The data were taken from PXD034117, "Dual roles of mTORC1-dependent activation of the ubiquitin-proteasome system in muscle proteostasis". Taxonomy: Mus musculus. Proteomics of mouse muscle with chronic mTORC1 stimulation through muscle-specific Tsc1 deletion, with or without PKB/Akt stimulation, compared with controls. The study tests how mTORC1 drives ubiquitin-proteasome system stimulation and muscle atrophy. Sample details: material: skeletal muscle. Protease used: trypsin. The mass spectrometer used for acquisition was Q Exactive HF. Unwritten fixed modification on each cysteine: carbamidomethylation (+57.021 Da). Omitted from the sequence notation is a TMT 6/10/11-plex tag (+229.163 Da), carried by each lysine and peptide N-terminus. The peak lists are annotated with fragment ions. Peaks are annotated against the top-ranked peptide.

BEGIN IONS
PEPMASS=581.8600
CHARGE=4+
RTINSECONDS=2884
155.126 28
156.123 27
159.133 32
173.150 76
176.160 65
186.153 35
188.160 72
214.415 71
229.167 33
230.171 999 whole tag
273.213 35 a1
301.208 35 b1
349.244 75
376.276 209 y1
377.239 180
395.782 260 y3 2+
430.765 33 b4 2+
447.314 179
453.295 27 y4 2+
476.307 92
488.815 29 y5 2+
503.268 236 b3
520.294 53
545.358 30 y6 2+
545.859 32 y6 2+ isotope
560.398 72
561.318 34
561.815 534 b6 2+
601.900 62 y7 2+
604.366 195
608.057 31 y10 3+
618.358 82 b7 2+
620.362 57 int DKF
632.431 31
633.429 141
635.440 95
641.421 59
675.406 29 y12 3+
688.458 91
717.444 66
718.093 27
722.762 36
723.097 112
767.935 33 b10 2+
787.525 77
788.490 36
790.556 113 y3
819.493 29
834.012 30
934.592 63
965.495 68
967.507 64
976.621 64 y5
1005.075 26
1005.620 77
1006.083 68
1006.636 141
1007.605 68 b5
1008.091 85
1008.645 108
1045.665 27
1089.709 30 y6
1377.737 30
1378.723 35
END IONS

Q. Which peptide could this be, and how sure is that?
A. ASDKFDIIADGKK 99%

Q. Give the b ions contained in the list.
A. b1, b3, b4, b5, b6, b7 and b10.

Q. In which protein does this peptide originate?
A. Titin (Ttn, A2ASS6), residues 13315 to 13327.